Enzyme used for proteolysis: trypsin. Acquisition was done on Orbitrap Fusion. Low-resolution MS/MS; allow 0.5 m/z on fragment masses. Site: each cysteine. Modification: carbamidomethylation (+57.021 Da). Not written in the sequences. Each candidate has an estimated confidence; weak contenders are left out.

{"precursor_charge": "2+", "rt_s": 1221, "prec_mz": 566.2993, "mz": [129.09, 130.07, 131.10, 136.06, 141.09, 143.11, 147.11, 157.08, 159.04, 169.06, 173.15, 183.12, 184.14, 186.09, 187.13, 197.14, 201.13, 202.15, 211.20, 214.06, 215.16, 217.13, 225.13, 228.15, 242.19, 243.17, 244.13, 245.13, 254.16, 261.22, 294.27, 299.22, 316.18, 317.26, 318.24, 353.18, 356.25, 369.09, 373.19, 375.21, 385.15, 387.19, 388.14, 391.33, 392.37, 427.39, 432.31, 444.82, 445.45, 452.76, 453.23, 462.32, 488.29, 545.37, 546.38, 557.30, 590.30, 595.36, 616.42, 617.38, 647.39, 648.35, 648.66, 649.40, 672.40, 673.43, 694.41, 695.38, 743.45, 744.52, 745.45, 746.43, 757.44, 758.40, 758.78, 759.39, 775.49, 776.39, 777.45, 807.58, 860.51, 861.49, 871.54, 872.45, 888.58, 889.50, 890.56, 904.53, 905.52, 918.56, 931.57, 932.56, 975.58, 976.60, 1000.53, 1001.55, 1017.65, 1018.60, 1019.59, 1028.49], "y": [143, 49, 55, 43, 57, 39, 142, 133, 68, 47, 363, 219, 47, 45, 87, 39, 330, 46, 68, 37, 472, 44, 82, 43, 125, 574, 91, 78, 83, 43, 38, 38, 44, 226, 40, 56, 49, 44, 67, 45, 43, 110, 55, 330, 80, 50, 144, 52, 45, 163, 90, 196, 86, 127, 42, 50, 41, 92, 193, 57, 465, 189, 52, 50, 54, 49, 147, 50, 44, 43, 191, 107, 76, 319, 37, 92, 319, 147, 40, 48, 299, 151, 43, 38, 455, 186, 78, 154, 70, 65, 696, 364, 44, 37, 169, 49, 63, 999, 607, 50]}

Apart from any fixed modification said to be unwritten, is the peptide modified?
No, none to report.

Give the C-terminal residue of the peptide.
Residue: lysine (K).

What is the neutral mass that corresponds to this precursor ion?
Taking the proton mass 1.00728 off the m/z and then multiplying by 2 gives 1130.584 Da.

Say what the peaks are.
147.11 is y1, 317.26 is y3, 432.31 is y4, 545.37 is y5, 616.42 is y6, 745.45 is y7, 860.51 is y8, 931.57 is y9, 1018.60 is y10, 201.13 is b2, 387.19 is b4, 872.45 is b9, 129.09 is y1-18, 242.19 is y2-18, 243.17 is y2-17, 299.22 is y3-18, 1000.53 is y10-18, 183.12 is b2-18, 254.16 is b3-18, 173.15 is a2, 488.29 is a5, 672.40 is a7, 546.38 is y5+i, 617.38 is y6+i, 746.43 is y7+i, 861.49 is y8+i, 932.56 is y9+i, 1019.59 is y10+i

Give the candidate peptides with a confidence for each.
ISADEAIDGIK
Confidence: 99%
Alternative assignments: none